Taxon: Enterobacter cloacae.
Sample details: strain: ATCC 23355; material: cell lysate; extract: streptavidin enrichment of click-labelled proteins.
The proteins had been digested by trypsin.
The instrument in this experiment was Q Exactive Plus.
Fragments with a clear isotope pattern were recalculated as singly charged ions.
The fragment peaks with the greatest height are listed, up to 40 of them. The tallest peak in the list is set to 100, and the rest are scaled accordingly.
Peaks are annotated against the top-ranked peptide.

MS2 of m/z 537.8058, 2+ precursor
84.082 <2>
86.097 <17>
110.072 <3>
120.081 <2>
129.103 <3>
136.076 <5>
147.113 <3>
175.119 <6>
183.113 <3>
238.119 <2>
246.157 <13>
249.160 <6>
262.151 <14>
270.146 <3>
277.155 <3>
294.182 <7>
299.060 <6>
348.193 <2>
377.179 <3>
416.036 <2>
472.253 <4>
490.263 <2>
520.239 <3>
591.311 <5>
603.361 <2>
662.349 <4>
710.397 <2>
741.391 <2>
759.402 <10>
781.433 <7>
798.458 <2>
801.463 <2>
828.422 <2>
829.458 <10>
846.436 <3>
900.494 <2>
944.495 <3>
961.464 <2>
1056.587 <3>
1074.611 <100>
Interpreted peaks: imm. L/I = 86.097; imm. Y = 136.076; y1 = 175.119; y2 = 246.157; a2 = 249.160; b2 = 277.155; b3 = 348.193; y4 = 472.253; b5 = 603.361; y6-NH3 = 710.397; y7-NH3 = 781.433; y7 = 798.458; a7 = 801.463; b7 = 829.458; b8 = 900.494; y8-NH3 = 944.495; p = 1074.611
Best hit: LYAVRPEAR, almost certain, 99%
Modified residues: none
Chemical formula: C48H79N15O13
Precursor mass error: -1.1 ppm
Share of listed intensity explained: 68%
Cleavages seen: 5 of 8